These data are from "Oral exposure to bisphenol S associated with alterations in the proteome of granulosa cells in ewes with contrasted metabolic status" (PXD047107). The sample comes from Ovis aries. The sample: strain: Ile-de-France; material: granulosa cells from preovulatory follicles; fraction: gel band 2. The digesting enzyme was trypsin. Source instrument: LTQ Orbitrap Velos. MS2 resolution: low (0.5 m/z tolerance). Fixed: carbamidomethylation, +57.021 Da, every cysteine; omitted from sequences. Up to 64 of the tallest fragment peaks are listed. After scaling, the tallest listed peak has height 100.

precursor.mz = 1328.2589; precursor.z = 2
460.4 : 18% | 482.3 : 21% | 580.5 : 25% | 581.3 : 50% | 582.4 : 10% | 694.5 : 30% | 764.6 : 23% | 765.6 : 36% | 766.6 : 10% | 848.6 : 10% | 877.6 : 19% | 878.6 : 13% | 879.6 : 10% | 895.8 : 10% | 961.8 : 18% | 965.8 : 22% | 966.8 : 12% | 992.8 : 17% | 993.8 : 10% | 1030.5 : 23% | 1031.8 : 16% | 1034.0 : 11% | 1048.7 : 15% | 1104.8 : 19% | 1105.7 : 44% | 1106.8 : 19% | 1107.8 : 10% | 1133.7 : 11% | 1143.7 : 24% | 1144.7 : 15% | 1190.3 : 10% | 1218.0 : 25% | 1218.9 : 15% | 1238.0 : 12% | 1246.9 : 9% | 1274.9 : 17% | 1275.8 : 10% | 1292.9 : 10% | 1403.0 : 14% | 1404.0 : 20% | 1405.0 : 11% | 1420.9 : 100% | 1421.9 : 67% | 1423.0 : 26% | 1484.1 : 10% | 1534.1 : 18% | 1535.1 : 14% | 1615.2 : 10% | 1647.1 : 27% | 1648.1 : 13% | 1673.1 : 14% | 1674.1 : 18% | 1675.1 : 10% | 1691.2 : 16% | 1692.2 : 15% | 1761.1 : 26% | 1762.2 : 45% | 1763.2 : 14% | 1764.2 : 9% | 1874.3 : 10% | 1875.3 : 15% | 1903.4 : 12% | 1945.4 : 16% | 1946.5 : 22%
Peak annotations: 1420.9 y12 | 1421.9 y12 iso1 | 581.3 b5-NH3 | 1105.7 b10-NH3 | 765.6 b7-NH3 | 694.5 b6-NH3 | 1647.1 y14 | 1761.1 y15 | 580.5 b5-H2O | 764.6 b7-H2O | 965.8 y8 | 482.3 b4-NH3 | 877.6 b8-H2O | 1104.8 b10-H2O | 1106.8 b10-NH3 iso1 | 1674.1 b15-NH3 | 460.4 y4 | 992.8 b9-NH3 | 1691.2 b15 | 1875.3 y16 iso1 | 1692.2 b15 iso1 | 1673.1 b15-H2O | 1648.1 y14 iso1 | 966.8 y8 iso1 | 766.6 b7-NH3 iso1 | 1874.3 y16 | 1675.1 b15-NH3 iso1 | 993.8 b9-NH3 iso1 | 582.4 b5-NH3 iso1
First choice: QLEQVIAINLLPSRDTQYLSLIK (fairly confident)
PTMs: none
Theoretical neutral mass: 2654.5007 Da
Precursor mass error: +1.0 ppm
Matched intensity: 57%
Bond coverage: 6 of 22
Order taken from the database: Q1-A7, P12-D15, T16-L19, S20-K23